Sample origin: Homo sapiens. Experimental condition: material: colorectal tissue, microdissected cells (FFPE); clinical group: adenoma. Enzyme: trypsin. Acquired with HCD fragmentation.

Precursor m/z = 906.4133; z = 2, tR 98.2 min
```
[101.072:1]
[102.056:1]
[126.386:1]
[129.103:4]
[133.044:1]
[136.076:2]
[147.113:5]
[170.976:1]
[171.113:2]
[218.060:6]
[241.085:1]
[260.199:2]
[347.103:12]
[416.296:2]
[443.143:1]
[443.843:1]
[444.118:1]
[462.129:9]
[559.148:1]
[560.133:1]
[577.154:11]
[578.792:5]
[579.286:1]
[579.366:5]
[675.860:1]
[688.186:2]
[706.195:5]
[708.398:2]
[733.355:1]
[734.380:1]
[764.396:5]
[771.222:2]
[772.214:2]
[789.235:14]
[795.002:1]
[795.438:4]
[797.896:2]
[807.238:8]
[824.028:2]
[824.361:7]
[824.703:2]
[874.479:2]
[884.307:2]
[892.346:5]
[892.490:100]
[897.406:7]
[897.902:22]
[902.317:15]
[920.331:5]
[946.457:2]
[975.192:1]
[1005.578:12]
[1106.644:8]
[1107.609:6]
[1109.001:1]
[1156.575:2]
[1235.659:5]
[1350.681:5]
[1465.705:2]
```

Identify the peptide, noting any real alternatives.
C[Carbamidomethyl]GEDDETIPSEYRLK (very strong)

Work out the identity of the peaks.
imm E 102.056, y1-H2O 129.103, a1 133.044, imm Y 136.076, y1 147.113, b2 218.060, y2 260.199, b3 347.103, y3 416.296, b4-H2O 444.118, b4 462.129, b5-H2O 559.148, b5 577.154, y4 579.366, y11²⁺ 675.860, b6-H2O 688.186, b6 706.195, y5 708.398, y12²⁺ 733.355, b7-H2O 789.235, y6 795.438, y13²⁺ 797.896, b7 807.238, b14-H2O²⁺ 824.361, y7-H2O 874.479, y7 892.490, p-H2O²⁺ 897.406, p-NH3²⁺ 897.902, b8-H2O 902.317, b8 920.331, y8 1005.578, y10 1235.659, y11 1350.681, y12 1465.705

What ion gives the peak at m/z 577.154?
The ion b5 accounts for m/z 577.154: the first 5 residues (CGEDD), charge 1+.